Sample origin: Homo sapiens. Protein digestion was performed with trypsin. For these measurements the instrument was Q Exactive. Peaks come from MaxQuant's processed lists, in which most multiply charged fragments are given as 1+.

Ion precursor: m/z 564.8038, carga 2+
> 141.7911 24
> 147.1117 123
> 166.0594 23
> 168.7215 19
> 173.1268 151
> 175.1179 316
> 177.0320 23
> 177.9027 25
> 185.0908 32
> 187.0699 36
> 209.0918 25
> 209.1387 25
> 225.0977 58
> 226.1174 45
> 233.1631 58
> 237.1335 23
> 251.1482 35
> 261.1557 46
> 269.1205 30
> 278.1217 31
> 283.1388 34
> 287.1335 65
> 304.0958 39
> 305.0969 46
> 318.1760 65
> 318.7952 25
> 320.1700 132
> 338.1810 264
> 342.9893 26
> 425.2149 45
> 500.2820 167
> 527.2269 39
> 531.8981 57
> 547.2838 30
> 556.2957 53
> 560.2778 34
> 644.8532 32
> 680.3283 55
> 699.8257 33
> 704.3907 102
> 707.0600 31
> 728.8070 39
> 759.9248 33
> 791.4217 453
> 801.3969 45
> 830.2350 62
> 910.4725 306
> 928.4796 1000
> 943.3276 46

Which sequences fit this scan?
1. SLHSATTIGNK, probability 99%

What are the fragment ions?
147.1117 [y1], 173.1268 [a2], 225.0977 [int HS], 251.1482 [int LH], 261.1557 [y2], 318.1760 [y3], 320.1700 [b3-H2O], 338.1810 [b3], 425.2149 [b4], 680.3283 [b7-H2O], 704.3907 [y7], 791.4217 [y8], 910.4725 [y9-H2O], 928.4796 [y9]